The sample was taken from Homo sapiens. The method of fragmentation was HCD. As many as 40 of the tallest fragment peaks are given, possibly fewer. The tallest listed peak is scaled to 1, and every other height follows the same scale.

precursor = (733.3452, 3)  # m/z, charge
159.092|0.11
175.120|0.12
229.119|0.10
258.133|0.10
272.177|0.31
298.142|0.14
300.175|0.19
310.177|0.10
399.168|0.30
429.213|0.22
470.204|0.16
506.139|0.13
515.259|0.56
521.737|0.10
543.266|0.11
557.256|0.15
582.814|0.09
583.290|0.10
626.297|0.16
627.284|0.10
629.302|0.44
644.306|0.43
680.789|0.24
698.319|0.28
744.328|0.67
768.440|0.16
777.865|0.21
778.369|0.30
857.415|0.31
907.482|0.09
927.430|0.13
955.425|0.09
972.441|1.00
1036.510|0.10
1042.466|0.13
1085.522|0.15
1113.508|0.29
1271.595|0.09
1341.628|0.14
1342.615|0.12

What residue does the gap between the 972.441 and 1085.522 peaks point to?
A difference of 113.081 is observed; it matches leucine or isoleucine (L/I), residue mass 113.084.

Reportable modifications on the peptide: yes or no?
No, there is none to report.

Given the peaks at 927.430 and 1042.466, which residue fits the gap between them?
That is a gap of 115.036, so it matches aspartate (D) (residue mass 115.027).

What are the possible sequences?
WIESQPWDAIDLDNPQDR - 0.99

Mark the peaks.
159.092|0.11 immonium W
175.120|0.12 y1
229.119|0.10 int(ID)
258.133|0.10 y4(2+)
272.177|0.31 a2
298.142|0.14 ?
300.175|0.19 b2
310.177|0.10 ?
399.168|0.30 int(PWD)
429.213|0.22 b3
470.204|0.16 int(PWDA)
506.139|0.13 ?
515.259|0.56 y4
521.737|0.10 ?
543.266|0.11 y9(2+)
557.256|0.15 ?
582.814|0.09 ?
583.290|0.10 int(PWDAI)
626.297|0.16 b5-H2O
627.284|0.10 b5-NH3
629.302|0.44 y5
644.306|0.43 b5
680.789|0.24 ?
698.319|0.28 int(PWDAID)
744.328|0.67 y6
768.440|0.16 ?
777.865|0.21 y13(2+)
778.369|0.30 y13(2+) iso1
857.415|0.31 y7
907.482|0.09 ?
927.430|0.13 b7
955.425|0.09 ?
972.441|1.00 y8
1036.510|0.10 ?
1042.466|0.13 b8
1085.522|0.15 y9
1113.508|0.29 b9
1271.595|0.09 y11
1341.628|0.14 ?
1342.615|0.12 ?